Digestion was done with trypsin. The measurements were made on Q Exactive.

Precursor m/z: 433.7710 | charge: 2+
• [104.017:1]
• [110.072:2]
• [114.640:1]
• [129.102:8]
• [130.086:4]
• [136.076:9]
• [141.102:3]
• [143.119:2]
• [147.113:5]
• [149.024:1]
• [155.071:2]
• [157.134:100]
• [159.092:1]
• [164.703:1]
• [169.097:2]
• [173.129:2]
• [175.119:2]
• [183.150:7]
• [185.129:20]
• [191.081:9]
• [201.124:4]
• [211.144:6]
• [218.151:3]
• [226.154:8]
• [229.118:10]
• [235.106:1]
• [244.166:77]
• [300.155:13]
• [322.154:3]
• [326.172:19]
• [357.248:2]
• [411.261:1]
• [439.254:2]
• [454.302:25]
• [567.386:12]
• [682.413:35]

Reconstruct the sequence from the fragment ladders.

The neutral mass is 865.527 Da for the 2+ precursor at m/z 433.7710.

Here is the y series, read from the C-terminus and starting from water plus a proton (19.018):
y1 147.113: +128.095 = K
y2 244.166: +97.053 = P
y3 357.248: +113.082 = L/I
y4 454.302: +97.054 = P
y5 567.386: +113.084 = L/I
y6 682.413: +115.027 = D
The whole peptide (MH+) lies 184.12 above the last y ion, matching a mass that would fit A + L/I

The b series goes from the N-terminus, and its starting value is a proton (1.007):
b2 185.129: +184.122 = a mass that would fit A + L/I
b3 300.155: +115.026 = D

Sequence with mass gaps: [gap 184.122]DLPLPK. L stands for leucine or isoleucine, which have the same mass.

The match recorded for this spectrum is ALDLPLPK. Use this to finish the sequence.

The gap of 184.122 is AL, calculated 184.121.
Whole peptide: calculated 865.527 Da, measured 865.527.

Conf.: 99%
Assigned peaks:
129.102: y1-H2O
130.086: y1-NH3
147.113: y1
157.134: a2
183.150: internal-LP-CO
185.129: b2
201.124: internal-LD-CO
211.144: internal-LP
226.154: y2-H2O
229.118: internal-LD
244.166: y2
300.155: b3
326.172: internal-DLP
357.248: y3
439.254: internal-LDLP
454.302: y4
567.386: y5
682.413: y6